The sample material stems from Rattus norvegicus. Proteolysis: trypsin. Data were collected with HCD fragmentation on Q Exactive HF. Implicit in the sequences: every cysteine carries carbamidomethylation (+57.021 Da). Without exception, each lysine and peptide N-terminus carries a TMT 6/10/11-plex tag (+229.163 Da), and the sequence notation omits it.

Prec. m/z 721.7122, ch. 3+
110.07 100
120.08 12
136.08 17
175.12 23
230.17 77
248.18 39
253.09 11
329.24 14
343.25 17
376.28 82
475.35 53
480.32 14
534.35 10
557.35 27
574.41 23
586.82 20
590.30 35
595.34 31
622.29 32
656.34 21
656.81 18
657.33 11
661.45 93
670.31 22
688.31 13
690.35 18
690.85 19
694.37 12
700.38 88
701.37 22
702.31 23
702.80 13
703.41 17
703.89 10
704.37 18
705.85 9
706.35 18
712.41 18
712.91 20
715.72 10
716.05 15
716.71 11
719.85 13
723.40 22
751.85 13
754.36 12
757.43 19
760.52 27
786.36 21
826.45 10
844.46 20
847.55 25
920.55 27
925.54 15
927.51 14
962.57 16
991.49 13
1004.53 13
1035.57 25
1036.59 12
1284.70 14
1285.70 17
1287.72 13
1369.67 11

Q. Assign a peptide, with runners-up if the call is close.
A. VLDAESM[Oxidation]HDCVSVVK, near certain

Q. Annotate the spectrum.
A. 376.28 -> y1 | 475.35 -> y2 | 574.41 -> y3 | 661.45 -> y4 | 760.52 -> y5 | 920.55 -> y6 | 1035.57 -> y7 | 586.82 -> y8++ | 329.24 -> b1 | 557.35 -> b3 | 757.43 -> b5 | 844.46 -> b6 | 991.49 -> b7 | 622.29 -> b9++ | 702.31 -> b10++ | 751.85 -> b11++ | 826.45 -> b6-H2O | 786.36 -> b12-H2O++ | 700.38 -> precursor-CH4SO+++ | 715.72 -> precursor-H2O+++ | 253.09 -> int. HD | 110.07 -> imm H | 230.17 -> cleaved tag | 716.05 -> precursor-H2O+++ iso1

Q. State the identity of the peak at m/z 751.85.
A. The signal at m/z 751.85 corresponds to b11++, namely the first 11 residues (VLDAESMHDCV), charge 2+.

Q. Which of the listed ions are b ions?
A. b1, b3, b5, b6, b7, b9, b10 and b11.